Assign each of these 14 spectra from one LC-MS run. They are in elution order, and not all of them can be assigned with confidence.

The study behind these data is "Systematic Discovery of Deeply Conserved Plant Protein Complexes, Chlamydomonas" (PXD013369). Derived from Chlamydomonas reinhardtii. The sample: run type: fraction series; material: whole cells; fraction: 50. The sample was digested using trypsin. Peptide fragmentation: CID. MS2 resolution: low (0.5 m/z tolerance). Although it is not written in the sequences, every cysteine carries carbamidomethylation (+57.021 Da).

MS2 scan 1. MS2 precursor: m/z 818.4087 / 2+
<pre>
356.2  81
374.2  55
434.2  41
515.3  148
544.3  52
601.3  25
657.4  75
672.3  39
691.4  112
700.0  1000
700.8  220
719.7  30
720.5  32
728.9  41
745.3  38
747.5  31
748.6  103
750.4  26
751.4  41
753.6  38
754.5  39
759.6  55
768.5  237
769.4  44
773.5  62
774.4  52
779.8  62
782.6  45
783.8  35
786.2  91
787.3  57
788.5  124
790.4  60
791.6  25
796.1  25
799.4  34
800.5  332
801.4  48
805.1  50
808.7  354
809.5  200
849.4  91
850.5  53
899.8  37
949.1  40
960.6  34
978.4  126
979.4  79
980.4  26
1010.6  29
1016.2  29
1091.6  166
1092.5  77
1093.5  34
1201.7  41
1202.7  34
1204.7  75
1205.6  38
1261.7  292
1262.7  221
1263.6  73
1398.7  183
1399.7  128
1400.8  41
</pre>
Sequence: VHHGLLETNAEGMAR at M+1
Confidence in the match: very high, 99%
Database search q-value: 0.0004 | Observed mass: 1634.803 Da (M+1 peak)
Labelled peaks: 434.2 -> y(4); 849.4 -> y(8); 978.4 -> y(9); 1091.6 -> y(10); 1204.7 -> y(11); 1261.7 -> y(12); 1398.7 -> y(13); 700.0 -> y(13)++; 374.2 -> b(3); 544.3 -> b(5); 657.4 -> b(6); 1201.7 -> b(11); 356.2 -> b(3)-H2O; 768.5 -> y(14)++ or b(7)-H2O; 808.7 -> precursor-H2O++; 850.5 -> y(8) isotope; 979.4 -> y(9) isotope; 1092.5 -> y(10) isotope; 1202.7 -> b(11) isotope; 1205.6 -> y(11) isotope; 1262.7 -> y(12) isotope; 1399.7 -> y(13) isotope

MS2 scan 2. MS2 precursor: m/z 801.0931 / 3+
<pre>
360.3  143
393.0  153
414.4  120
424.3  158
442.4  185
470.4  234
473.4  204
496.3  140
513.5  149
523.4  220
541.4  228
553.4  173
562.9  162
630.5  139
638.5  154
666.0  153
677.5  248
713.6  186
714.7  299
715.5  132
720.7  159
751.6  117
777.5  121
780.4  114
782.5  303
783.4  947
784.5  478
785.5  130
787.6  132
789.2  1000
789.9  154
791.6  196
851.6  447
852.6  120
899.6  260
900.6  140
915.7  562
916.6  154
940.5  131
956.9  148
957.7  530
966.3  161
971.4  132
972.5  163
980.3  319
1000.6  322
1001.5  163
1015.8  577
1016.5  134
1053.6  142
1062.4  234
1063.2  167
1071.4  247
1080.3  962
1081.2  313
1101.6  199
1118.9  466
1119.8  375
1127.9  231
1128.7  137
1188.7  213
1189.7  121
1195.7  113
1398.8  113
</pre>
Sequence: QLEAEKEELAASTTDASRPLLK at M+1
Confidence in the match: very high, 99%
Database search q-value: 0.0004 | Observed mass: 2400.257 Da (M+1 peak)
Labelled peaks: 470.4 -> y(4); 713.6 -> y(6); 784.5 -> y(7); 393.0 -> y(7)++; 899.6 -> y(8); 1000.6 -> y(9); 1101.6 -> y(10); 1188.7 -> y(11); 630.5 -> y(12)++; 666.0 -> y(13)++; 851.6 -> y(16)++; 915.7 -> y(17)++; 980.3 -> y(18)++; 1015.8 -> y(19)++; 677.5 -> y(19)+++; 1080.3 -> y(20)++; 720.7 -> y(20)+++; 442.4 -> b(4); 751.6 -> b(14)++; 966.3 -> b(18)++; 424.3 -> b(4)-H2O; 553.4 -> b(5)-H2O; 940.5 -> b(8)-NH3; 1127.9 -> b(21)++ or y(21)-H2O++; 785.5 -> y(7) isotope; 900.6 -> y(8) isotope; 1001.5 -> y(9) isotope; 1189.7 -> y(11) isotope

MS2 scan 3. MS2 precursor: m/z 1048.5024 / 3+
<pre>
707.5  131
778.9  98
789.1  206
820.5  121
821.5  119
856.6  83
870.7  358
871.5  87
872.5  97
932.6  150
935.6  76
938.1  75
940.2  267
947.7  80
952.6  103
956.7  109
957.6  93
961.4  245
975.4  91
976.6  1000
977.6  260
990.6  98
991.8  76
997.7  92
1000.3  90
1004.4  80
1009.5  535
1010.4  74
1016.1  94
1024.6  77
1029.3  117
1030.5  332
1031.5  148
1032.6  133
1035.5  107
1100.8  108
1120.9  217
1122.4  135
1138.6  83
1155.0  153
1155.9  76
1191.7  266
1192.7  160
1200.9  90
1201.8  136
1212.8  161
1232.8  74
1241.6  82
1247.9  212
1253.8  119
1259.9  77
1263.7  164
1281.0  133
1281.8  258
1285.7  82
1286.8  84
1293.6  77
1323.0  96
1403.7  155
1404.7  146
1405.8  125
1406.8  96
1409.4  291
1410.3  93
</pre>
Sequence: VRGDDISELHYQYYPDPSQHPATANAVV at M+1
Confidence in the match: moderate, 80%
Alternatives: something unlisted (very low, 20%)
Observed mass: 3142.485 Da (M+1 peak)
Labelled peaks: 1191.7 -> y(12); 1403.7 -> y(14); 872.5 -> b(8); 1122.4 -> b(10); 707.5 -> b(12)++; 789.1 -> b(13)++; 870.7 -> b(14)++; 976.6 -> b(16)++; 1009.5 -> b(27)+++; 1200.9 -> y(21)++ or b(20)++; 1192.7 -> y(12) isotope; 1404.7 -> y(14) isotope

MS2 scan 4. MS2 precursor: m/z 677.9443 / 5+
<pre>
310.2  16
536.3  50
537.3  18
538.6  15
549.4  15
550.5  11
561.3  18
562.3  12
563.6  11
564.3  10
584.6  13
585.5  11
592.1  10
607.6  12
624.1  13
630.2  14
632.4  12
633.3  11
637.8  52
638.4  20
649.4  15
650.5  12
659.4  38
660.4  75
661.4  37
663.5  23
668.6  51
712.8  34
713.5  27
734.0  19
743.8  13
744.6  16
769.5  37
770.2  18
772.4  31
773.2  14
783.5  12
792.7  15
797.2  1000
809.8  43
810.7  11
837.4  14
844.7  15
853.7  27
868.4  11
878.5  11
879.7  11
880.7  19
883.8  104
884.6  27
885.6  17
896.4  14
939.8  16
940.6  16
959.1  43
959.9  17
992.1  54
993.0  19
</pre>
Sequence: AEAAEASAAKAGAALAAAEAAQASALAAAQAAGSGASER at M+2
Confidence in the match: moderate, 75%
Alternatives: something unlisted (very low, 25%)
Observed mass: 3384.685 Da (M+2 peak)
Labelled peaks: 663.5 -> y(7); 772.4 -> b(9); 713.5 -> b(17)++; 773.2 -> b(9) isotope

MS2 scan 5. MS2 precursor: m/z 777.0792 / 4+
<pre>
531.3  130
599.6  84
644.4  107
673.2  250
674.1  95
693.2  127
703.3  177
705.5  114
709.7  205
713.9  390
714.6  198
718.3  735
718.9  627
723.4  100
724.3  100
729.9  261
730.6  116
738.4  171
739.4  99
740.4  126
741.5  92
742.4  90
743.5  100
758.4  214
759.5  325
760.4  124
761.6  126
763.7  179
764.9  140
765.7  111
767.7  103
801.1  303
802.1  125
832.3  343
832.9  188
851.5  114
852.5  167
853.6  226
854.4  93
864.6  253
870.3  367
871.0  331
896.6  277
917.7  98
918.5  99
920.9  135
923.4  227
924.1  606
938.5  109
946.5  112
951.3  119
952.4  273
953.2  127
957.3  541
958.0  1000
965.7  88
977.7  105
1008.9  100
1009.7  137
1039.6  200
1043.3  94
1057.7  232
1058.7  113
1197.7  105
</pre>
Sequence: SFTCNFCGLSNNTPDHYFCHLSPDGR at M+2
Confidence in the match: high, 95%
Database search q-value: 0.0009 | Observed mass: 3104.288 Da (M+2 peak)
Labelled peaks: 531.3 -> y(5); 644.4 -> y(6); 851.5 -> y(14)++; 965.7 -> y(16)++; 832.3 -> y(21)+++; 870.3 -> y(22)+++; 801.1 -> y(13)++ or b(14)++; 923.4 -> y(8)-H2O or y(23)+++; 957.3 -> y(24)+++ or b(8)-NH3; 1008.9 -> y(17)++ or b(17)++

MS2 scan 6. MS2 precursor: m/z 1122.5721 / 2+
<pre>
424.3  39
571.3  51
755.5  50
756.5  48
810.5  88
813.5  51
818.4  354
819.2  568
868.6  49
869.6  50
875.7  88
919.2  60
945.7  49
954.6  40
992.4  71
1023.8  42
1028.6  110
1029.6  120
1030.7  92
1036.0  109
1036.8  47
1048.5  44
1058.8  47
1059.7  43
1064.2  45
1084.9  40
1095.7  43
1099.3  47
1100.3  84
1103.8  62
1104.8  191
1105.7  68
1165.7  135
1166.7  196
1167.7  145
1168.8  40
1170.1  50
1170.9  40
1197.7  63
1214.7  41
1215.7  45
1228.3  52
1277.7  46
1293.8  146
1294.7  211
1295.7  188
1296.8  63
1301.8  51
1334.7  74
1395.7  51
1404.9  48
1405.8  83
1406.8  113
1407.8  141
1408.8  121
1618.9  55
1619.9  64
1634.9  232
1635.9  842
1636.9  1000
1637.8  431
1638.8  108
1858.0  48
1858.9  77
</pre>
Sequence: TASFSIPMIQ(deam)HCLNQQPLR at M+2
Confidence in the match: low, 45%
Alternatives: TASFSIPMIQHCLN(deam)QQPLR at M+2 (very low, 20%); TASFSIPMIQHCLNQ(deam)QPLR at M+2 (very low, 15%); TASFSIPMIQHCLNQQ(deam)PLR at M+2 (very low, 10%)
Observed mass: 2243.130 Da (M+2 peak)
Labelled peaks under the best match: 755.5 -> y(6); 868.6 -> y(7); 1028.6 -> y(8); 1165.7 -> y(9); 1294.7 -> y(10); 1407.8 -> y(11); 1635.9 -> y(13); 818.4 -> y(13)++; 1036.0 -> y(17)++; 1214.7 -> b(11); 1858.0 -> b(16); 1277.7 -> y(10)-NH3; 1618.9 -> y(13)-NH3; 1197.7 -> b(11)-NH3; 1295.7 -> y(10) isotope; 1408.8 -> y(11) isotope; 1619.9 -> y(13)-NH3 isotope; 1636.9 -> y(13) isotope

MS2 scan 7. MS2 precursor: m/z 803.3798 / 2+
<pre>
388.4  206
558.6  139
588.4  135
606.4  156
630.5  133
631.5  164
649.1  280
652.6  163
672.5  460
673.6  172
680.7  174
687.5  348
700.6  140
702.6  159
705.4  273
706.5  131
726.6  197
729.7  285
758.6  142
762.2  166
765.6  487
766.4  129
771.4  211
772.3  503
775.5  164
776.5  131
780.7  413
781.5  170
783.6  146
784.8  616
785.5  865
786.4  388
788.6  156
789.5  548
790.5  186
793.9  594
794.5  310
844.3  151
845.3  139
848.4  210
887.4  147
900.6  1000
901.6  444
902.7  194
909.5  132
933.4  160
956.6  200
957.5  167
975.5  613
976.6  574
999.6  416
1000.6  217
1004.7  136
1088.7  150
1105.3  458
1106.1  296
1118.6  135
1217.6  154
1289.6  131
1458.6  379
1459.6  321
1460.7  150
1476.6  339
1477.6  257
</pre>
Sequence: WDNTLWSAAEHFK at M+1
Confidence in the match: very high, 99%
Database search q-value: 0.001 | Observed mass: 1604.745 Da (M+1 peak)
Labelled peaks: 631.5 -> y(5); 702.6 -> y(6); 789.5 -> y(7); 975.5 -> y(8); 1088.7 -> y(9); 652.6 -> y(11)++; 630.5 -> b(5); 1458.6 -> b(12); 771.4 -> y(7)-H2O; 956.6 -> b(8)-H2O; 793.9 -> precursor-H2O++; 790.5 -> y(7) isotope; 1459.6 -> b(12) isotope

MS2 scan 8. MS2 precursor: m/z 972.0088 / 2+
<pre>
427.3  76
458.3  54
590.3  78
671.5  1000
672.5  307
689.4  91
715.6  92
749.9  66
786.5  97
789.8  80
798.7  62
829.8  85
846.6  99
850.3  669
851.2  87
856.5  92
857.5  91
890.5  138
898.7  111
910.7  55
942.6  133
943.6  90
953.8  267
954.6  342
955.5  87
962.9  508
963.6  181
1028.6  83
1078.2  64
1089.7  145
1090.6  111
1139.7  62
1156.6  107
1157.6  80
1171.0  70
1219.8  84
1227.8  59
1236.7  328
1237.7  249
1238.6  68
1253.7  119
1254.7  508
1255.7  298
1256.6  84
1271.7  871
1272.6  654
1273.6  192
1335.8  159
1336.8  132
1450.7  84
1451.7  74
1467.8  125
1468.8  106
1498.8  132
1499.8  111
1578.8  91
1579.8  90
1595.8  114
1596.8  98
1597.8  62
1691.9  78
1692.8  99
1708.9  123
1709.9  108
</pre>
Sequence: QDTVYVFFRDPVQISK at M+1
Confidence in the match: very high, 99%
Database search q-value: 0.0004 | Observed mass: 1942.003 Da (M+1 peak)
Labelled peaks: 671.5 -> y(6); 786.5 -> y(7); 942.6 -> y(8); 1089.7 -> y(9); 1236.7 -> y(10); 1335.8 -> y(11); 1498.8 -> y(12); 749.9 -> y(12)++; 850.3 -> y(14)++; 1156.6 -> b(9); 1271.7 -> b(10); 1467.8 -> b(12); 1595.8 -> b(13); 798.7 -> b(13)++; 1708.9 -> b(14); 458.3 -> y(4)-NH3; 427.3 -> b(4)-NH3; 590.3 -> b(5)-NH3; 689.4 -> b(6)-NH3; 1139.7 -> b(9)-NH3; 1253.7 -> b(10)-H2O; 1254.7 -> b(10)-NH3; 1450.7 -> b(12)-NH3; 1578.8 -> b(13)-NH3; 1691.9 -> b(14)-NH3; 898.7 -> b(15)++ or y(15)-H2O++; 962.9 -> precursor-H2O++; 672.5 -> y(6) isotope; 943.6 -> y(8) isotope; 1090.6 -> y(9) isotope; 1157.6 -> b(9) isotope; 1237.7 -> y(10) isotope; 1255.7 -> b(10)-NH3 isotope; 1272.6 -> b(10) isotope; 1336.8 -> y(11) isotope; 1451.7 -> b(12)-NH3 isotope; 1468.8 -> b(12) isotope; 1499.8 -> y(12) isotope; 1579.8 -> b(13)-NH3 isotope; 1596.8 -> b(13) isotope; 1692.8 -> b(14)-NH3 isotope; 1709.9 -> b(14) isotope

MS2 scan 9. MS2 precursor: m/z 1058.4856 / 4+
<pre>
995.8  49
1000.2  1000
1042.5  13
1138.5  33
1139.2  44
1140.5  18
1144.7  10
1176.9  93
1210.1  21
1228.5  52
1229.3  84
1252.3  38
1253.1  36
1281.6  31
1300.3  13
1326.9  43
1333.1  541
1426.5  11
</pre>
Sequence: SMPGSAGVNPYAQM(ox)IEDADGLDKVEHLQDHPNEDLYEK at M+2
Confidence in the match: very low, 30%
Alternatives: SM(ox)PGSAGVNPYAQMIEDADGLDKVEHLQDHPNEDLYEK at M+2 (very low, 25%); something unlisted (low, 45%)
Localization is not certain.
Observed mass: 4229.913 Da (M+2 peak)
Labelled peaks under the best match: 1281.6 -> y(22)-H2O++

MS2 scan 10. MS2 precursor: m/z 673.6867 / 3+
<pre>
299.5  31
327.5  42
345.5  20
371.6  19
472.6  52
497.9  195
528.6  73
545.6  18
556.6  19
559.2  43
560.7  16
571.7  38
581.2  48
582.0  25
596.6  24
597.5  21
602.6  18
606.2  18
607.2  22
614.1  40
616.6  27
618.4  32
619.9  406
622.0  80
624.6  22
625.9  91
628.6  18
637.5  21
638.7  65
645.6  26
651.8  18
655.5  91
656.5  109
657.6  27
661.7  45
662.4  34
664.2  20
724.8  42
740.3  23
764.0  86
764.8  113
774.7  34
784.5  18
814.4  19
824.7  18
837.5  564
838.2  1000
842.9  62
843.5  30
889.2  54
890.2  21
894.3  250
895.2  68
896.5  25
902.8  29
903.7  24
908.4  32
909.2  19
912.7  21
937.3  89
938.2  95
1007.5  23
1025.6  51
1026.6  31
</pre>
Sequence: unassigned
Observed mass: 2018.038 Da

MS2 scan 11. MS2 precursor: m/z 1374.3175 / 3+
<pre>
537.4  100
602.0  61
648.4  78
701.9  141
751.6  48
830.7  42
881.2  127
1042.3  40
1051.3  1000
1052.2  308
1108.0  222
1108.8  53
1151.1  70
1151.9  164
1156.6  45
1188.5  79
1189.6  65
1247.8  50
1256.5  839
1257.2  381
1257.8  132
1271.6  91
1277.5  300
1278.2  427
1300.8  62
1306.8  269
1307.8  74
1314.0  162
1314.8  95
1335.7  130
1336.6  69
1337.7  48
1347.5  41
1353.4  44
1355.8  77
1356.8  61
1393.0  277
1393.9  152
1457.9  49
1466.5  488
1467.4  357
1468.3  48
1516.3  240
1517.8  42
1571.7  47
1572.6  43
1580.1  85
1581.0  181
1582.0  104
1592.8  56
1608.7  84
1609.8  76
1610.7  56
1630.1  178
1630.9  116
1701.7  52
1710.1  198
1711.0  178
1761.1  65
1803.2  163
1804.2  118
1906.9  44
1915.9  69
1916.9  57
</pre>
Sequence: AMSPQWCVEVFGTDPLSLPQ(deam)DTSAVTVEPGRDTPMSGR at M+1
Confidence in the match: moderate, 75%
Alternatives: AMSPQWCVEVFGTDPLSLPQDTSAVTVEPGRDTPMSGR at M+2 (very low, 15%)
Either deamidation, or the instrument picked a heavier isotope.
Observed mass: 4119.931 Da (M+1 peak)
Labelled peaks under the best match: 648.4 -> y(6); 537.4 -> y(10)++; 602.0 -> y(11)++; 701.9 -> y(13)++; 751.6 -> y(14)++; 830.7 -> y(16)++; 881.2 -> y(17)++; 1051.3 -> y(20)++; 1108.0 -> y(21)++; 1151.9 -> y(22)++; 1256.5 -> y(24)++; 1314.0 -> y(25)++; 1393.0 -> y(27)++; 1466.5 -> y(28)++; 1516.3 -> y(29)++; 1581.0 -> y(30)++; 1630.1 -> y(31)++; 1710.1 -> y(32)++; 1803.2 -> y(33)++; 1915.9 -> y(35)++; 1306.8 -> y(36)+++; 1188.5 -> b(10); 1335.7 -> b(11); 1608.7 -> b(14); 1247.8 -> y(24)-H2O++; 1355.8 -> y(26)-H2O++; 1906.9 -> y(35)-H2O++; 1189.6 -> b(10) isotope; 1336.6 -> b(11) isotope; 1609.8 -> b(14) isotope

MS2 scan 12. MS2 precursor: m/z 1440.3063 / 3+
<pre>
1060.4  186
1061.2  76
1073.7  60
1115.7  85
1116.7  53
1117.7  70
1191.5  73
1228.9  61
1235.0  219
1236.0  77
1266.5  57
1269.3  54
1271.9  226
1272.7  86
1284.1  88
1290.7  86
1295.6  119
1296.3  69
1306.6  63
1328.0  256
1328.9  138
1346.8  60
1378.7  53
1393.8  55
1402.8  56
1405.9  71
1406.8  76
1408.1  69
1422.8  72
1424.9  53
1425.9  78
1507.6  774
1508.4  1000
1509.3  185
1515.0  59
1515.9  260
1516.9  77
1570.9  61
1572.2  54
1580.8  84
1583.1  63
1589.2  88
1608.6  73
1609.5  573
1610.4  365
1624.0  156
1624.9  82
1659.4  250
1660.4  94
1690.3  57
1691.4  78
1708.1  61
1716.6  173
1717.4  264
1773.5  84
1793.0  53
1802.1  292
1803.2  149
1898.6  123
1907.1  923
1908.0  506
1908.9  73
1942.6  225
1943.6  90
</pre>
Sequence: CFEAPLGLDASEYPDWSFDGSSTGQAEGNN(deam)SDCILRPVR
Confidence in the match: very low, 25%
Alternatives: CFEAPLGLDASEYPDWSFDGSSTGQAEGN(deam)NSDCILRPVR (very low, 20%); CFEAPLGLDASEYPDWSFDGSSTGQ(deam)AEGNNSDCILRPVR (very low, 10%); something unlisted (low, 45%)
Localization is not certain.
Observed mass: 4317.897 Da
Labelled peaks under the best match: 1115.7 -> y(9); 1060.4 -> y(20)++; 1117.7 -> y(21)++; 1235.0 -> y(23)++; 1328.0 -> y(24)++; 1716.6 -> y(31)++; 1290.7 -> b(12); 1295.6 -> b(24)++; 1116.7 -> y(9) isotope

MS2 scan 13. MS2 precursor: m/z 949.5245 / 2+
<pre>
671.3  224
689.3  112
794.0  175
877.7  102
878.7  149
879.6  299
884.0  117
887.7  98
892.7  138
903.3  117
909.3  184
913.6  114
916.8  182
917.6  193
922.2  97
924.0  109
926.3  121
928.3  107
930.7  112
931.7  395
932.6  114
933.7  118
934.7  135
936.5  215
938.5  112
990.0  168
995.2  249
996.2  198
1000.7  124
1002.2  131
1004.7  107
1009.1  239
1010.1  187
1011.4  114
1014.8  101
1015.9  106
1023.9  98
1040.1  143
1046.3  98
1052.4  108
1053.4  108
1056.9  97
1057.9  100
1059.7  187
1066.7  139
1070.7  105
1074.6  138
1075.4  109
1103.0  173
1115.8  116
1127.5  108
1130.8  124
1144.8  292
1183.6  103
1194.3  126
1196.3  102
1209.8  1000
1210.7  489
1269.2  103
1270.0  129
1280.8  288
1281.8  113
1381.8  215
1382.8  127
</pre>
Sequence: CITAATAPLEQVLLNVGK
Confidence in the match: low, 55%
Alternatives: something unlisted (low, 45%)
Observed mass: 1897.034 Da
Labelled peaks: 1209.8 -> y(11); 1280.8 -> y(12); 1381.8 -> y(13); 689.3 -> b(7); 671.3 -> b(7)-H2O; 1210.7 -> y(11) isotope; 1281.8 -> y(12) isotope; 1382.8 -> y(13) isotope

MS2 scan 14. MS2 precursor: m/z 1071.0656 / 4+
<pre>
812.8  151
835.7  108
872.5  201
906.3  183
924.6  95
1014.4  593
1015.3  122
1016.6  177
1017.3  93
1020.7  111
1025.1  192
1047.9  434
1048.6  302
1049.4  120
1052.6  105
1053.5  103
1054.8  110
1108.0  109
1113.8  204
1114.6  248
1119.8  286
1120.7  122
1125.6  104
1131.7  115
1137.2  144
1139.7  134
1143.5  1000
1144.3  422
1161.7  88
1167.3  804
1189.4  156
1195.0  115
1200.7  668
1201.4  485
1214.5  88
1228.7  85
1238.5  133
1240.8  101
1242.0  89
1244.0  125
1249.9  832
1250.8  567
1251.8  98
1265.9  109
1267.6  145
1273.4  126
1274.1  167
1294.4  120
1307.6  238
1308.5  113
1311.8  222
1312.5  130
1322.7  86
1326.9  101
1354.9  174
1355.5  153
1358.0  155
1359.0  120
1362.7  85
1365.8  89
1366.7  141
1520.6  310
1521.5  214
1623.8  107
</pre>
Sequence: ALYDAFTAAQSTPLDTPTAHFAELLLLAVEHVPVSPHAHK at M+2
Confidence in the match: moderate, 80%
Alternatives: something unlisted (very low, 20%)
Observed mass: 4280.233 Da (M+2 peak)
Labelled peaks: 872.5 -> y(8); 1307.6 -> y(24)++; 1358.0 -> y(25)++; 1047.9 -> y(29)+++; 1200.7 -> y(34)+++; 924.6 -> b(9); 1052.6 -> b(10); 1520.6 -> y(28)++ or y(14)